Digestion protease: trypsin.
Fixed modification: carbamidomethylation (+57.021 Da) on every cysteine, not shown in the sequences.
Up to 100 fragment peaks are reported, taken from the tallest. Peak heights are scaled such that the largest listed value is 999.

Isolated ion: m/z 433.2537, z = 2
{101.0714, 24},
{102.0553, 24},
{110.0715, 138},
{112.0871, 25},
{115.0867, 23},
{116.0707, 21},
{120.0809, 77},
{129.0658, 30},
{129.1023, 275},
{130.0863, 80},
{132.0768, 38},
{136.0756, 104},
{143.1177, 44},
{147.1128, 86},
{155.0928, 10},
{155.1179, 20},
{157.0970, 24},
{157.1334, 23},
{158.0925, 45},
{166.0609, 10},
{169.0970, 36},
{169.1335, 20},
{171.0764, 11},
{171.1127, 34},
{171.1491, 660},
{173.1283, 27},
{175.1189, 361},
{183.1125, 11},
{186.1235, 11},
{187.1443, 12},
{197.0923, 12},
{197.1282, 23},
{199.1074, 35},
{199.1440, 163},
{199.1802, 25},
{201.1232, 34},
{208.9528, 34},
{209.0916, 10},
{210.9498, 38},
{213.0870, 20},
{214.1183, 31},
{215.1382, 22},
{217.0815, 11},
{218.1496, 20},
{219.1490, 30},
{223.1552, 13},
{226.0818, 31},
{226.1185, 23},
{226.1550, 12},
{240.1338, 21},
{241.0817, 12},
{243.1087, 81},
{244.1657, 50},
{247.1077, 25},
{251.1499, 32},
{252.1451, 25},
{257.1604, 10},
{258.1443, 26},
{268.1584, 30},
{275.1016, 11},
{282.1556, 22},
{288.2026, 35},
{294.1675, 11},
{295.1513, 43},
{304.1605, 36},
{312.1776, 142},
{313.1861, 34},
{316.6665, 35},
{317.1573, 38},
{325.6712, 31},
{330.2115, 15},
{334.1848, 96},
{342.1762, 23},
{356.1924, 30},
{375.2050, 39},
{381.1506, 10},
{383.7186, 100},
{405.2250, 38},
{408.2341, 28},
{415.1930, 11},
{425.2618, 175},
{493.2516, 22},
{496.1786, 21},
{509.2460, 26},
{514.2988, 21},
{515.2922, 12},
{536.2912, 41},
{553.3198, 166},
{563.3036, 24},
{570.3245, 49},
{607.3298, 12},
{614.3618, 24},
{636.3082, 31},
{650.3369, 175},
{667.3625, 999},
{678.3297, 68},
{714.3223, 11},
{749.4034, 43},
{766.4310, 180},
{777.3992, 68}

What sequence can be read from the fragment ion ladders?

The 2+ precursor at m/z 433.2537 corresponds to a neutral mass of 864.493 Da.

y ions, from the C-terminus, starting at water plus a proton (19.018):
y1 175.1189: +156.1011 = R
y2 312.1776: +137.0587 = H
y3 425.2618: +113.0842 = L/I
y4 553.3198: +128.0580 = Q
y5 667.3625: +114.0427 = N
y6 766.4310: +99.0685 = V
Remaining mass between the last y ion and MH+: 99.07 = V

b ladder (N-terminus first), start = proton (1.007):
b2 199.1440: +198.1367 = perhaps V + V
b3 313.1861: +114.0421 = N

The peptide comes out as VVNQLHR, calculated mass 864.493 Da. Caveat: nothing in these steps tells L from I.

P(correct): 0.99
Ions assigned:
y5: 667.3625
a2: 171.1491
y1: 175.1189
y6: 766.4310
y5-NH3: 650.3369
y3: 425.2618
y4: 553.3198
b2: 199.1440
y2: 312.1776
immonium H: 110.0715
y6(2+): 383.7186
y5(2+): 334.1848
internal-NQ: 243.1087
y1-NH3: 158.0925
y6-NH3: 749.4034
y2-NH3: 295.1513
y4-NH3: 536.2912
y6-NH3(2+): 375.2050
b3: 313.1861
internal-LH: 251.1499
y5-NH3(2+): 325.6712
internal-VN: 214.1183
internal-NQL: 356.1924
y3-NH3: 408.2341
immonium R-NH3: 112.0871
immonium Q: 101.0714
internal-VNQ: 342.1762
internal-NQLH: 493.2516
internal-LH-CO: 223.1552
internal-VN-CO: 186.1235
y2-H2O: 294.1675